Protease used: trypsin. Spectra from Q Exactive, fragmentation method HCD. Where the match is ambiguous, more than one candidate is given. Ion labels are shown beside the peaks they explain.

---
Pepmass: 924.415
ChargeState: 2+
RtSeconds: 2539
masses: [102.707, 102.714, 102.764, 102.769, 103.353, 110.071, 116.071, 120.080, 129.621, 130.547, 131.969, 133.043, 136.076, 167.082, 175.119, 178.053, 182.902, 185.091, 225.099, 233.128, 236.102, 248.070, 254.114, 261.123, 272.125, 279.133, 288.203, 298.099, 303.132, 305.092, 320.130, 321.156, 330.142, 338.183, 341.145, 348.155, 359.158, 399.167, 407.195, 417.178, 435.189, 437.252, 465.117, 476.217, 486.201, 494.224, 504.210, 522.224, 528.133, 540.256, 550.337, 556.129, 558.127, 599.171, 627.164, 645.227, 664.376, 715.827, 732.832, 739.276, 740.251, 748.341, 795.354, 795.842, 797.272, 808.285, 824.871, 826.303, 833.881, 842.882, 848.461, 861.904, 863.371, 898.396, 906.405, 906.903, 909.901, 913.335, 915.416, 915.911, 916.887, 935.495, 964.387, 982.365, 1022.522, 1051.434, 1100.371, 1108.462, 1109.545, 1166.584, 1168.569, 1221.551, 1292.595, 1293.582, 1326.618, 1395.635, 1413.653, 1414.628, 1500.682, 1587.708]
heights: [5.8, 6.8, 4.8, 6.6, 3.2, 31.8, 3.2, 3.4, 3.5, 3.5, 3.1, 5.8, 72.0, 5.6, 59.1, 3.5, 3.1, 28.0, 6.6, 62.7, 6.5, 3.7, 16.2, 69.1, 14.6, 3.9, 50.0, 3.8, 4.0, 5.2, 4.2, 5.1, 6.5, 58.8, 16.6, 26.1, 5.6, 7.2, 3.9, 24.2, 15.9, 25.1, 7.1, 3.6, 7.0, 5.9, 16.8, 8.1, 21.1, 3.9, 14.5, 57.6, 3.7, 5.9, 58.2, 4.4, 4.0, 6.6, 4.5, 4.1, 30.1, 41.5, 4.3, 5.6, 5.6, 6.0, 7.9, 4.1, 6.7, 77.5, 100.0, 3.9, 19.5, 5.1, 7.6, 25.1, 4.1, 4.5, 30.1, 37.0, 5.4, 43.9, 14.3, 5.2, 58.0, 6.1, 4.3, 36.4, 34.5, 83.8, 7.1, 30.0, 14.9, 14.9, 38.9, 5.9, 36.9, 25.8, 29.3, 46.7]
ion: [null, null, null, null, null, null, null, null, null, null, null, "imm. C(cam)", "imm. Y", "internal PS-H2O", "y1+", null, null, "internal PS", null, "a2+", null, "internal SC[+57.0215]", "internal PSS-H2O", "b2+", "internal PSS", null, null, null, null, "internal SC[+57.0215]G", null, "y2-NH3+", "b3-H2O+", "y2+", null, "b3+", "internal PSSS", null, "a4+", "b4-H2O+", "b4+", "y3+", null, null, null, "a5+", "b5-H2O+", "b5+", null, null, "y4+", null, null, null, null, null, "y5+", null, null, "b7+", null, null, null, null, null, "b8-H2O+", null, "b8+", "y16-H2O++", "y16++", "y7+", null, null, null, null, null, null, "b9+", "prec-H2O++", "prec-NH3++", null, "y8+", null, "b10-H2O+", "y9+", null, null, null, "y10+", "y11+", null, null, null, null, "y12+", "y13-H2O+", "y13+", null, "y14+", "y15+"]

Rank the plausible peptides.
YPSSSC[+57.0215]GSSSPSNLVYR [0.99]

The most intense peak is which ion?
The peak at m/z 848.461 is y7+: the last 7 residues (PSNLVYR), charge 1+.

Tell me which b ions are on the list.
b2, b3, b4, b5, b7, b8 and b9.